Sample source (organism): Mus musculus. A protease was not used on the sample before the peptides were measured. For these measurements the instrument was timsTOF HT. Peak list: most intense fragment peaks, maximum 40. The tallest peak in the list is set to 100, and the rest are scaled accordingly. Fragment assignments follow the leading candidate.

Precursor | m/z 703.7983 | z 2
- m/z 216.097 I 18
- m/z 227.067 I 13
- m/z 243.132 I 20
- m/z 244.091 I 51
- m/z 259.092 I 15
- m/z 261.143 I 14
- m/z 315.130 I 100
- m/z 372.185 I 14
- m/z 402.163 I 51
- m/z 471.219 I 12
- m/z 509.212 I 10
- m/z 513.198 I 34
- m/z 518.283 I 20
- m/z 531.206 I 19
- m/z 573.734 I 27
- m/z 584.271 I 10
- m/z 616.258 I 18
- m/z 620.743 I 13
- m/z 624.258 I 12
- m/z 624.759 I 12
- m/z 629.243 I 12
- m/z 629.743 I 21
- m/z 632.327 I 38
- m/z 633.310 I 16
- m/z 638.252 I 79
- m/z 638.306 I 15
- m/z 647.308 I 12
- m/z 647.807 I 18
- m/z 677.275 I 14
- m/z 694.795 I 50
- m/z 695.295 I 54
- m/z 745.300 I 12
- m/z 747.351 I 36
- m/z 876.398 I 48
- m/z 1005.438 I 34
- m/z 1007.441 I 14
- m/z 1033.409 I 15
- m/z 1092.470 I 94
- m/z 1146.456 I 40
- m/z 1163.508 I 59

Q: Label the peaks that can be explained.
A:
- 216.097: a2
- 227.067: b2-NH3
- 243.132: y2-H2O
- 244.091: b2
- 259.092: internal-EE
- 261.143: y2
- 315.130: b3
- 372.185: internal-NKE
- 402.163: b4
- 509.212: b9 2+
- 513.198: b5-H2O
- 518.283: y4
- 531.206: b5
- 573.734: b10 2+
- 629.243: b11-H2O 2+
- 629.743: b11-NH3 2+
- 632.327: y5
- 638.252: b11 2+
- 694.795: precursor-H2O 2+
- 695.295: precursor-H2O 2+ M+1
- 747.351: y6
- 876.398: y7
- 1005.438: y8
- 1092.470: y9
- 1146.456: b10
- 1163.508: y10

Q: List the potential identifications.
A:
  NEASEEDNKEEL (prob. 0.99)